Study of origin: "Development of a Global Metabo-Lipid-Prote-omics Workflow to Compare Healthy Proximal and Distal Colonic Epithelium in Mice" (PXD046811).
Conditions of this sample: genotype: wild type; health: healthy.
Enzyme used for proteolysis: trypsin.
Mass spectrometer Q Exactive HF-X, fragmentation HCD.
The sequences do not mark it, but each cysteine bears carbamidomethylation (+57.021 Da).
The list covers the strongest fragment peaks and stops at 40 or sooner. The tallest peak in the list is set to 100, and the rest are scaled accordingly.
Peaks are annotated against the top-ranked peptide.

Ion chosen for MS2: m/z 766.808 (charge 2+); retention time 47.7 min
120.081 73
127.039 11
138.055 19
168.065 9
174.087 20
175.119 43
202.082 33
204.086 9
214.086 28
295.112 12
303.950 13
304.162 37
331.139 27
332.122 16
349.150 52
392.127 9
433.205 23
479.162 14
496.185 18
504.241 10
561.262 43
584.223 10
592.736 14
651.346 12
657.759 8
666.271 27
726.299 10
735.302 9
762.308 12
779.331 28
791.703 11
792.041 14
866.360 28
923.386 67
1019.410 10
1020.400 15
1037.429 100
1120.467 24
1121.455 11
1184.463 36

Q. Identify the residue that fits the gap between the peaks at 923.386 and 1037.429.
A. The spacing comes out at 114.043. That corresponds to asparagine (N), residue mass 114.043.

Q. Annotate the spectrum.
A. {"Imm-F": 120.08, "a(2)": 174.09, "y(1)": 175.12, "b(2)": 202.08, "int. FM(ox)": 295.11, "y(2)": 304.16, "b(3)-H2O": 331.14, "b(3)-NH3": 332.12, "b(3)": 349.15, "y(3)": 433.21, "b(4)-NH3": 479.16, "b(4)": 496.19, "y(4)": 504.24, "y(5)": 561.26, "y(10)-NH3^2": 584.22, "y(10)^2": 592.74, "y(11)-NH3^2": 657.76, "y(11)^2": 666.27, "y(6)-NH3": 762.31, "y(6)": 779.33, "y(7)": 866.36, "y(8)": 923.39, "y(9)-H2O": 1019.41, "y(9)-NH3": 1020.40, "y(9)": 1037.43, "y(10)-CH4SO": 1120.47, "y(10)": 1184.46}

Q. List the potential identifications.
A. NSFM(ox)NGSW(diox)GAEER (90%)

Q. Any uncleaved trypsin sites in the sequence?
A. Missed cleavages: none.

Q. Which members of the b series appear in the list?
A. b2, b3 and b4.